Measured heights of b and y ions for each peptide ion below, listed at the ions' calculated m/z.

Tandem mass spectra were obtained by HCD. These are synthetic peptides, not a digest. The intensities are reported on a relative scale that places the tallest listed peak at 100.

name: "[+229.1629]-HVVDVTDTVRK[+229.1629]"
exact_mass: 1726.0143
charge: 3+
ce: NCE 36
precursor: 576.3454
mz: [184.118, 233.652, 266.692, 283.187, 316.226, 340.700, 366.750, 367.229, 376.276, 390.234, 424.264, 440.758, 466.298, 474.787, 498.272, 524.322, 532.377, 548.795, 565.366, 581.835, 631.369, 676.380, 680.393, 680.904, 732.493, 779.461, 847.520, 880.509, 948.568, 995.536, 1047.636, 1096.584, 1162.663, 1261.731, 1360.800]
intensity: [2, 1, 2, 2, 5, 25, 100, 34, 24, 4, 4, 3, 27, 3, 8, 79, 1, 5, 14, 10, 27, 6, 62, 51, 8, 11, 4, 4, 6, 31, 6, 2, 12, 15, 11]
label: ["b1 2+", "b2 2+", "y2 2+", "b3 2+", "y3 2+", "b4 2+", "y4 2+", "b1", "y1", "b5 2+", "y5 2+", "b6 2+", "b2", "y6 2+", "b7 2+", "y7 2+", "y2", "b8 2+", "b3", "y8 2+", "y9 2+", "b10 2+", "b4", "y10 2+", "y4", "b5", "y5", "b6", "y6", "b7", "y7", "b8", "y8", "y9", "y10"]

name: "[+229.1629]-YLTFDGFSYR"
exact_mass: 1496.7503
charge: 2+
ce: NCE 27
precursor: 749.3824
mz: [175.119, 338.182, 393.234, 425.214, 506.318, 572.283, 607.365, 629.304, 744.331, 754.434, 869.461, 891.400, 926.482, 992.447, 1073.551, 1105.531, 1160.583, 1323.646]
intensity: [18, 2, 25, 1, 15, 2, 9, 100, 3, 4, 67, 4, 5, 11, 6, 11, 5, 3]
label: ["y1", "y2", "b1", "y3", "b2", "y4", "b3", "y5", "y6", "b4", "b5", "y7", "b6", "y8", "b7", "y9", "b8", "b9"]

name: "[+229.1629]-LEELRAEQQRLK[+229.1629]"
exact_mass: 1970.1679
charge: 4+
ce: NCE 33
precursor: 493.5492
mz: [323.234, 343.254, 376.276, 387.263, 435.766, 451.293, 457.619, 471.285, 472.297, 489.360, 494.946, 500.633, 515.814, 532.640, 535.806, 543.648, 551.333, 599.835, 601.339, 663.864]
intensity: [1, 2, 10, 1, 5, 6, 100, 1, 10, 8, 8, 10, 3, 1, 6, 1, 13, 6, 33, 2]
label: ["y3 2+", "b1", "y1", "y4 2+", "b5 2+", "y5 2+", "y9 3+", "b6 2+", "b2", "y2", "b10 3+", "y10 3+", "y6 2+", "b11 3+", "b7 2+", "y11 3+", "y7 2+", "b8 2+", "b3", "b9 2+"]

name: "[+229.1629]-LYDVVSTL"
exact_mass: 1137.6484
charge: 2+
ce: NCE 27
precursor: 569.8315
mz: [132.102, 233.150, 320.182, 343.254, 621.345, 720.413, 819.481, 906.513, 1007.561]
intensity: [11, 41, 15, 5, 33, 97, 100, 36, 7]
label: ["y1", "y2", "y3", "b1", "b3", "b4", "b5", "b6", "b7"]

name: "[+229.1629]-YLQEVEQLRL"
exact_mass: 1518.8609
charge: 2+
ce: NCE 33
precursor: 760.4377
mz: [132.102, 288.203, 393.234, 401.287, 506.318, 529.346, 634.376, 658.388, 694.890, 757.457, 763.419, 862.487, 886.499, 991.530, 1014.558, 1119.588, 1127.642, 1232.672]
intensity: [1, 13, 100, 9, 47, 51, 33, 11, 67, 38, 73, 39, 16, 38, 31, 18, 36, 6]
label: ["y1", "y2", "b1", "y3", "b2", "y4", "b3", "y5", "b9 2+", "y6", "b4", "b5", "y7", "b6", "y8", "b7", "y9", "b8"]

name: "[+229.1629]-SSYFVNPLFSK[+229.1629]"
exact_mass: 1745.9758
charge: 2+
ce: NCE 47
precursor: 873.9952
mz: [317.202, 376.276, 404.234, 463.308, 567.298, 610.376, 714.366, 723.460, 813.434, 820.513, 927.477, 1024.530]
intensity: [60, 22, 100, 33, 92, 18, 57, 4, 13, 11, 14, 1]
label: ["b1", "y1", "b2", "y2", "b3", "y3", "b4", "y4", "b5", "y5", "b6", "b7"]

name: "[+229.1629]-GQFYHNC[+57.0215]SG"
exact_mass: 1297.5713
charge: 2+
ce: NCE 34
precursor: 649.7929
mz: [287.192, 323.102, 415.250, 431.724, 437.145, 488.746, 562.319, 568.761, 574.204, 612.277, 725.382, 737.267, 862.441, 976.484]
intensity: [3, 12, 21, 74, 11, 96, 57, 39, 18, 10, 100, 3, 27, 6]
label: ["b1", "y3", "b2", "b5 2+", "y4", "b6 2+", "b3", "b7 2+", "y5", "b8 2+", "b4", "y6", "b5", "b6"]